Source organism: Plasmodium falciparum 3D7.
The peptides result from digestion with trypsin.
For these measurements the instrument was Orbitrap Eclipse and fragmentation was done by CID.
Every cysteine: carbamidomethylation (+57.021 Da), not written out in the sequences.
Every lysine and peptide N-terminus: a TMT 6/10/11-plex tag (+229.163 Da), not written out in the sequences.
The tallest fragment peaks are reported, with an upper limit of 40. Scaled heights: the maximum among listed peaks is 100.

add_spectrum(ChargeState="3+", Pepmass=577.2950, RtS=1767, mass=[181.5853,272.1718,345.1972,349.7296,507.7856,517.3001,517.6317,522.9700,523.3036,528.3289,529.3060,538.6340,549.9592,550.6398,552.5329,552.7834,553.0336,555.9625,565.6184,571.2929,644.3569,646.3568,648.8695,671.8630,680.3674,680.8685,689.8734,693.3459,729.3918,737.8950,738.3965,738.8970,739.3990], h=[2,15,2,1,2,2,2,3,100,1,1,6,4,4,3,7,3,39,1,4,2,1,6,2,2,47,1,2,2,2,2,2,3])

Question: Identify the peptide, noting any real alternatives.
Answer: DM(ox)NQSIKS(ph)PR, confident

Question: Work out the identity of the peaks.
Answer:
- 272.1718: y2
- 345.1972: b1
- 349.7296: y4-H3PO4 2+
- 555.9625: p-CH4SO 3+
- 571.2929: p-H2O 3+
- 644.3569: y9-H3PO4 2+
- 646.3568: b7 2+
- 680.8685: b8-H3PO4 2+
- 693.3459: y9 2+
- 729.3918: b9-H3PO4 2+